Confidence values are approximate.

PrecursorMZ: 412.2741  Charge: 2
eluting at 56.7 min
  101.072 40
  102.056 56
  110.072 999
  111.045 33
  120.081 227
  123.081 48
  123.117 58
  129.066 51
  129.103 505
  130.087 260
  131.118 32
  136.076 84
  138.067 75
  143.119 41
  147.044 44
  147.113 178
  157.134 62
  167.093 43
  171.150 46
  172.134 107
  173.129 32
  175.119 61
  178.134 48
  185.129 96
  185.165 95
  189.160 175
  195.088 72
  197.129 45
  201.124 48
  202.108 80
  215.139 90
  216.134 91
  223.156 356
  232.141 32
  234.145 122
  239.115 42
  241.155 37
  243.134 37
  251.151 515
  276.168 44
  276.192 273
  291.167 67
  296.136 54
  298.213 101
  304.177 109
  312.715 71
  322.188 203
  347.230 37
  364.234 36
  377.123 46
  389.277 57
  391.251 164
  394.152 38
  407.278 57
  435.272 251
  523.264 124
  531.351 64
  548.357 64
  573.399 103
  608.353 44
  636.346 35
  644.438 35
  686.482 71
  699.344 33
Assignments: 110.072 (Imm-H), 251.151 (b2), 129.103 (y1-H2O), 223.156 (a2), 130.087 (y1-NH3), 147.113 (y1), 573.399 (y5), 686.482 (y6), 347.230 (y3), 364.234 (b3)
Call: HLILTVK (prob. 45%); else HLLLTVK (prob. 45%)
Leucine and isoleucine cannot be told apart here.

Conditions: Origin (species): Homo sapiens. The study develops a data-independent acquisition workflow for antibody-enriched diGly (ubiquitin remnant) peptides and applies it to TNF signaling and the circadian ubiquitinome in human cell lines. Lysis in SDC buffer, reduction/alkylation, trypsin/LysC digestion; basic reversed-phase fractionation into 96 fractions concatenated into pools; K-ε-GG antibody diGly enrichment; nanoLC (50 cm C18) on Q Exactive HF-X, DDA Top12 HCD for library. Digest: trypsin. How were the ions fragmented? By HCD.